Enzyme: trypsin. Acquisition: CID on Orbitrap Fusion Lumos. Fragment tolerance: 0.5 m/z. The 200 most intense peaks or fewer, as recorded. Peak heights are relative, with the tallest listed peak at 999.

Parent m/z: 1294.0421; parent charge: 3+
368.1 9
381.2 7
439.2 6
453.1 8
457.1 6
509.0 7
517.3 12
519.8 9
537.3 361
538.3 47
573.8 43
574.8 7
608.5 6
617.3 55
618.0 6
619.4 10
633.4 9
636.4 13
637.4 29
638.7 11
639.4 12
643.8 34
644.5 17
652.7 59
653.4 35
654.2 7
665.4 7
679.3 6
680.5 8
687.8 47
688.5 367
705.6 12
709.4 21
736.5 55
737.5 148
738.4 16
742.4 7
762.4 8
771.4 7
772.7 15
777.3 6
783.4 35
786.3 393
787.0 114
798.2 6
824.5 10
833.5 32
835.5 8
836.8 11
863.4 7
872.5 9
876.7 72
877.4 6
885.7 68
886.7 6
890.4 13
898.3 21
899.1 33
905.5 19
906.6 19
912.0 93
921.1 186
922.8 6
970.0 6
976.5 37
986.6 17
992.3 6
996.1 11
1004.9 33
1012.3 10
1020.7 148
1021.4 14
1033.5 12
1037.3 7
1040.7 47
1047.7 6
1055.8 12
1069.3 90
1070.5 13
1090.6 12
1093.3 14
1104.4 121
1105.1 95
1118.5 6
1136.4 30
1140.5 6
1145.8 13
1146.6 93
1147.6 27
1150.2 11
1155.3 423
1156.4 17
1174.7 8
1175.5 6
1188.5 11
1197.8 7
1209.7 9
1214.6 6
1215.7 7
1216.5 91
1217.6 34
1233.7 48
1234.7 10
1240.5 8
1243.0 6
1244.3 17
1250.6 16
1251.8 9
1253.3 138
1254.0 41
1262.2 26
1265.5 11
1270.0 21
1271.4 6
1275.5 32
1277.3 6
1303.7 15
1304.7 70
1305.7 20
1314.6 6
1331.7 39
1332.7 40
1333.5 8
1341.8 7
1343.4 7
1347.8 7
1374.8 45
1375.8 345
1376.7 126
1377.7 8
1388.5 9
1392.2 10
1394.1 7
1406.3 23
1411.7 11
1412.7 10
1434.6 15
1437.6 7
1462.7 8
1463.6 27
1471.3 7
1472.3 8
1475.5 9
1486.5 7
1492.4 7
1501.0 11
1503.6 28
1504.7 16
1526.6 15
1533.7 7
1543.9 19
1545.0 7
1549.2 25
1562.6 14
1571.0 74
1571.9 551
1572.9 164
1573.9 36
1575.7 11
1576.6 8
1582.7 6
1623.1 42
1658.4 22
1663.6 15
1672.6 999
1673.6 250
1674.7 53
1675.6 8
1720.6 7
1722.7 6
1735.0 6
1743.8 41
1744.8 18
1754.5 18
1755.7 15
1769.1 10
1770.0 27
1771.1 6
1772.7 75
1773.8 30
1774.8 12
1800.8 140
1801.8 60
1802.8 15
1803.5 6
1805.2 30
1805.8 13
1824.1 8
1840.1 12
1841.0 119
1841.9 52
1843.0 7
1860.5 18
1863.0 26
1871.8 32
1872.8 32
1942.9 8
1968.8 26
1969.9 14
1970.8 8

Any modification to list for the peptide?
Yes, it bears a TMTpro tag on the N-terminus and a TMTpro tag on K1.

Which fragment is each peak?
ion	m/z
y5	537.3
y7	783.4
y8	898.3
y11	1216.5
y12	1331.7
y16	1743.8
y17	1800.8
y18	1871.8
y20²⁺	1020.7
y23²⁺	1155.3
y25²⁺	1253.3
b1	737.5
b4	976.5
b6	1146.6
b6²⁺	573.8
b7	1233.7
b7²⁺	617.3
b8	1304.7
b9	1375.8
b9²⁺	688.5
b11	1571.9
b11²⁺	786.3
b13	1770.0
b13²⁺	885.7
b14	1841.0
b14²⁺	921.1
b17²⁺	1040.7
b19²⁺	1104.4
b23²⁺	1332.7
b24²⁺	1406.3
b27²⁺	1549.2
b29²⁺	1672.6
b32²⁺	1805.2
b14-H2O²⁺	912.0
a1	709.4
b18²⁺ or y10	1069.3
y5 M+1	538.3
b1 M+1	738.4
b6 M+1	1147.6
y11 M+1	1217.6
b7 M+1	1234.7
b8 M+1	1305.7
b9 M+1	1376.7
b11 M+1	1572.9
y16 M+1	1744.8
b13 M+1	1771.1
y17 M+1	1801.8
b14 M+1	1841.9
y18 M+1	1872.8

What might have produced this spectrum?
(+304.21)-K(+304.21)PAAGLSAAPVPTAPAAGAPLMDFGNDFVPPAPR
ID confidence: confident, 99%
Next best: -

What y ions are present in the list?
y5, y7, y8, y11, y12, y16, y17, y18, y20, y23 and y25.